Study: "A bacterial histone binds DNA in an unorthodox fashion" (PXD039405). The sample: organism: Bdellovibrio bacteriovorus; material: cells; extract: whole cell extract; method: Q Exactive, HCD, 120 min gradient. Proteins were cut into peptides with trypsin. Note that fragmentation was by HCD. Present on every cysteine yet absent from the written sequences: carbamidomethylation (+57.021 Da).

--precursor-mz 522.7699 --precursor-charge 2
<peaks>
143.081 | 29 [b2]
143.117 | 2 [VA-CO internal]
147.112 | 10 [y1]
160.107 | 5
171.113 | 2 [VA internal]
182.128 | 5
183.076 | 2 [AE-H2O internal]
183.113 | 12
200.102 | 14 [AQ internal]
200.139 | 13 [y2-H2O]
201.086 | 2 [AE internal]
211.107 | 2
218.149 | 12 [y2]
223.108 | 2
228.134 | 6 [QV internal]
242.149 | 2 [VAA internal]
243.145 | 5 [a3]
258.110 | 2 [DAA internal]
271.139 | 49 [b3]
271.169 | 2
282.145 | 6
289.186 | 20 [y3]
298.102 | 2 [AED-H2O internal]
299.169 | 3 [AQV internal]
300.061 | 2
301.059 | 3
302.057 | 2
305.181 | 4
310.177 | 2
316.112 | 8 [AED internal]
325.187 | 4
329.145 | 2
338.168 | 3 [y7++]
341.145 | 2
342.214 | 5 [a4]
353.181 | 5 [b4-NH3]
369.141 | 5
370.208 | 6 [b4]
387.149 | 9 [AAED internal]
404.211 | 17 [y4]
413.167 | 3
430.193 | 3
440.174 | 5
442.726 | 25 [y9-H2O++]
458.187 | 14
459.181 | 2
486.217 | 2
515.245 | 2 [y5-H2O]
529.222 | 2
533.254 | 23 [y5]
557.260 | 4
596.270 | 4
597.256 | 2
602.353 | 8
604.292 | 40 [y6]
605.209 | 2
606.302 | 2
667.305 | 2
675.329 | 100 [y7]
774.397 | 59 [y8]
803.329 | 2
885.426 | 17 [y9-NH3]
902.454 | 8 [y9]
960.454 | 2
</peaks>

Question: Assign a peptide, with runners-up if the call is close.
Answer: AAQVAAEDAAK
Confidence in the match: 0.99

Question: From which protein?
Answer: Small ribosomal subunit protein uS11 (rpsK, Q6MJ34, Bdellovibrio bacteriovorus), residues 63 to 73.

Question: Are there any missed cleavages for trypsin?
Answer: The peptide contains none.

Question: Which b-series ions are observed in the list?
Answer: b2, b3 and b4.